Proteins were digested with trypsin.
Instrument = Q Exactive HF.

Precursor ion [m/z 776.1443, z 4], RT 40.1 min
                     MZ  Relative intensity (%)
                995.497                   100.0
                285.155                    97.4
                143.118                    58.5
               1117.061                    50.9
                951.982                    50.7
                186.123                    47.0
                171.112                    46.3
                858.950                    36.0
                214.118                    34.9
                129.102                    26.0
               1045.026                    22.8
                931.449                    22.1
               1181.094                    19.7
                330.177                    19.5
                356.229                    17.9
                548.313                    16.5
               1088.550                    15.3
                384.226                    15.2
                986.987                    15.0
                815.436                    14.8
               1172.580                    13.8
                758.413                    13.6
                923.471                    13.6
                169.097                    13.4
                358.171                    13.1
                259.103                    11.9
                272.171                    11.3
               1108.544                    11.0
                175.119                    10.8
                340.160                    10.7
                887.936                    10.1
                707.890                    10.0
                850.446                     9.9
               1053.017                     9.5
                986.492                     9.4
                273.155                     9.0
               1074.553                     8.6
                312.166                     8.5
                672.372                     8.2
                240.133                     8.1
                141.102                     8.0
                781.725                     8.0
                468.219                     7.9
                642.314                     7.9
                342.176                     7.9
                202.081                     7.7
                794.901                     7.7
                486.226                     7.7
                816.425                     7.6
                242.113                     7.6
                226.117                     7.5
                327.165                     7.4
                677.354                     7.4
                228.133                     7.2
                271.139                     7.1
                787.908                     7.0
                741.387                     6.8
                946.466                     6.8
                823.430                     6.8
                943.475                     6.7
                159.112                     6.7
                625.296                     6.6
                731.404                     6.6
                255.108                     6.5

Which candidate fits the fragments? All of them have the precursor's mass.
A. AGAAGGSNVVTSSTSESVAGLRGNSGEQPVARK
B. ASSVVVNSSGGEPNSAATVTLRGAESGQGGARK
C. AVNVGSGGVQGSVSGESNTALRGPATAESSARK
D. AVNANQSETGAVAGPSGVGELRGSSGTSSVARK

C - AVNVGSGGVQGSVSGESNTALRGPATAESSARK.

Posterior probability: 0.99
Fragment annotation:
129.102 → y1-H2O
141.102 → internal-PA-CO
143.118 → a2
169.097 → internal-PA
171.112 → b2
186.123 → internal-VN-CO
202.081 → internal-SN
214.118 → internal-VN
226.117 → internal-GPA
228.133 → internal-VQ
259.103 → internal-GSGG
271.139 → internal-NVG
285.155 → b3
327.165 → internal-GPAT
330.177 → y6-H2O(2+)
342.176 → internal-GGVQ
356.229 → a4
358.171 → internal-NVGS
384.226 → b4
548.313 → y5
625.296 → b8-NH3
642.314 → b8
672.372 → y13(2+)
677.354 → y6
707.890 → y14(2+)
741.387 → b9
758.413 → y15(2+)
815.436 → y16(2+)
858.950 → y17(2+)
923.471 → y18(2+)
943.475 → y19-NH3(2+)
951.982 → y19(2+)
986.492 → y20-H2O(2+)
986.987 → y20-NH3(2+)
995.497 → y20(2+)
1045.026 → y21(2+)
1074.553 → y11
1088.550 → y22(2+)
1108.544 → y23-NH3(2+)
1117.061 → y23(2+)
1172.580 → y24-NH3(2+)
1181.094 → y24(2+)